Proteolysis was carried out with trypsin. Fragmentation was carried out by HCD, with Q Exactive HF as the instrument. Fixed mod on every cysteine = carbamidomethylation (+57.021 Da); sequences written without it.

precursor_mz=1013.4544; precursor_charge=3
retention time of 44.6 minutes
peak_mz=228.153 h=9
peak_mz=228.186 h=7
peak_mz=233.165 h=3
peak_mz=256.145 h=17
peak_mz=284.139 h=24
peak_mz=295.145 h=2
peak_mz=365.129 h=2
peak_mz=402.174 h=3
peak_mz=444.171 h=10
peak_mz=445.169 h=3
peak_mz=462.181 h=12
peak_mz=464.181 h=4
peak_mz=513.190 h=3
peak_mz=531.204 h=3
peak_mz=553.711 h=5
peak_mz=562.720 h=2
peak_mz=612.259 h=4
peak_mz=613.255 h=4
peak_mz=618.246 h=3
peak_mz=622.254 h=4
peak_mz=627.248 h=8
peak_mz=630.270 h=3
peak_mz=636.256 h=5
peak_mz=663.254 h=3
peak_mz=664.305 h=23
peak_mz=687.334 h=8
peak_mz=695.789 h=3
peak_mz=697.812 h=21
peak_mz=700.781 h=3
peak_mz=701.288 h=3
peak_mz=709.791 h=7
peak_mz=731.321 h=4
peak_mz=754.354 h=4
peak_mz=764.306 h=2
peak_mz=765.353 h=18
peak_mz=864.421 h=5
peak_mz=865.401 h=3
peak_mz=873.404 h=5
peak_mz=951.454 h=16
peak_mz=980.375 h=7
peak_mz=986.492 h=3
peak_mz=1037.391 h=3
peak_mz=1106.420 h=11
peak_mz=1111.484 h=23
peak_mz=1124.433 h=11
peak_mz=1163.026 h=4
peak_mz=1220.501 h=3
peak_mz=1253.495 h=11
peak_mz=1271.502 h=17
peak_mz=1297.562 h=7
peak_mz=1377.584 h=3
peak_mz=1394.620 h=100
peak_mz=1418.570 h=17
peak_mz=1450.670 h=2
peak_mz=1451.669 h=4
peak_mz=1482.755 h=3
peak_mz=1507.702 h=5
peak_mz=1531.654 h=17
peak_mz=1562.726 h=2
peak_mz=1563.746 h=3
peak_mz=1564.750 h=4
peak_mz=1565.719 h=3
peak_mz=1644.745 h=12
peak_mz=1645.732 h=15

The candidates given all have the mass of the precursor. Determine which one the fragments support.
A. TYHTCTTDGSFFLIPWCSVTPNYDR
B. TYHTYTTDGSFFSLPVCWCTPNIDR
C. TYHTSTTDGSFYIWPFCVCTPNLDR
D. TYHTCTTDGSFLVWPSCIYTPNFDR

Candidate A.

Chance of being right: 99%
Peak labels: y11 at 1394.620; PW internal at 284.139; y5 at 664.305; y9 at 1111.484; y11(2+) at 697.812; y6 at 765.353; b12 at 1418.570; b13 at 1531.654; PW-28 internal at 256.145; b11 at 1271.502; y8 at 951.454; b14 at 1644.745; b10 at 1124.433; b11-18 at 1253.495; b10-18 at 1106.420; PWC internal at 444.171; b11-18(2+) at 627.248; b8 at 980.375; y10 at 1297.562; b12(2+) at 709.791; b10-18(2+) at 553.711; y7 at 864.421; b11(2+) at 636.256; y12 at 1507.702; TCTT internal at 464.181; y12(2+) at 754.354; PWCSVT internal at 731.321; PWCS internal at 531.204; PWCSV internal at 630.270; b3 at 402.174; y11-17 at 1377.584; b9 at 1037.391; b12-18(2+)+i at 701.288; b5 at 663.254; b12-18(2+) at 700.781; b10(2+) at 562.720; b6 at 764.306; FF internal at 295.145